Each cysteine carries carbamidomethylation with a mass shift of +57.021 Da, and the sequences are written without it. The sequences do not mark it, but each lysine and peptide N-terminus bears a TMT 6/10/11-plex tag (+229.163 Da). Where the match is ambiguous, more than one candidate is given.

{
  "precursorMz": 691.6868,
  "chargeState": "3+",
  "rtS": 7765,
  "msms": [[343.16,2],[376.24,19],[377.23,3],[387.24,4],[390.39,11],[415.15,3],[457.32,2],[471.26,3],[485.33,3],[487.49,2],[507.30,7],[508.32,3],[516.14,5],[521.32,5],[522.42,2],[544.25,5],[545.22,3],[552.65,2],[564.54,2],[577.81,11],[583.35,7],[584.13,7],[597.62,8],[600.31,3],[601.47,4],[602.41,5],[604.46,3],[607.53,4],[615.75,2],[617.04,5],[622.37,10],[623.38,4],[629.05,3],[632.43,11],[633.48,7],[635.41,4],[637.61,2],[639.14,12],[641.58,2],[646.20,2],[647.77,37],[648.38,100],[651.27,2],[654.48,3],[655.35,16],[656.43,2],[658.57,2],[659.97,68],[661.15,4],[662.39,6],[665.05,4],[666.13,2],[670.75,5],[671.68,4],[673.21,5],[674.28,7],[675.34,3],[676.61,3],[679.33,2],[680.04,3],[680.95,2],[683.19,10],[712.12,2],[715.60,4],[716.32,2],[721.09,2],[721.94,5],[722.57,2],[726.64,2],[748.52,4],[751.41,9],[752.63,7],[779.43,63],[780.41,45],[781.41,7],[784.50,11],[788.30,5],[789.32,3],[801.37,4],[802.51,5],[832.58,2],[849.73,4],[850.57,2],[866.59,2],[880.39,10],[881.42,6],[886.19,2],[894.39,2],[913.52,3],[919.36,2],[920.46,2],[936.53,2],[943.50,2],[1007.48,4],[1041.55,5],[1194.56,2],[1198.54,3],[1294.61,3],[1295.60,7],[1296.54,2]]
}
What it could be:
- ALAFM[Oxidation]PPGYEEDMK (0.99)
Monoisotopic mass: 2072.0364 Da
Precursor mass error: +1.0 ppm
Share of listed intensity explained: 30%
Cleavages seen: 8 of 13
Measured neutral mass: 2072.039 Da
Specificity: one end was not made by the enzyme
Ion assignments: y1 (376.24), y2 (507.30), y3 (622.37), y4 (751.41), y5 (880.39), y9 (1294.61), y9^2 (647.77), b3 (485.33), b4 (632.43), b5 (779.43), b5^2 (390.39), b9^2 (597.62), a3 (457.32), y9-18^2 or y9-17^2 (639.14), y1 13C (377.23), y2 13C (508.32), y3 13C (623.38), y5 13C (881.42)

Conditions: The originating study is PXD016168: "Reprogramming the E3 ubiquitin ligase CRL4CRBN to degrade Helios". The biological source of the sample is Homo sapiens. Conditions of this sample: run type: fraction series; strain: Jurkat; material: cells; health: T-cell acute lymphoblastic leukemia cell line; time: 4 hours; tmt channels: vehicle (DMSO) x3, ALV1 1 µM, ALV2 1 µM; fraction: 3. Peptides were produced with trypsin as the protease. Fragmentation by CID; spectra measured on Orbitrap Fusion Lumos. Fragment m/z values are accurate only to about 0.5.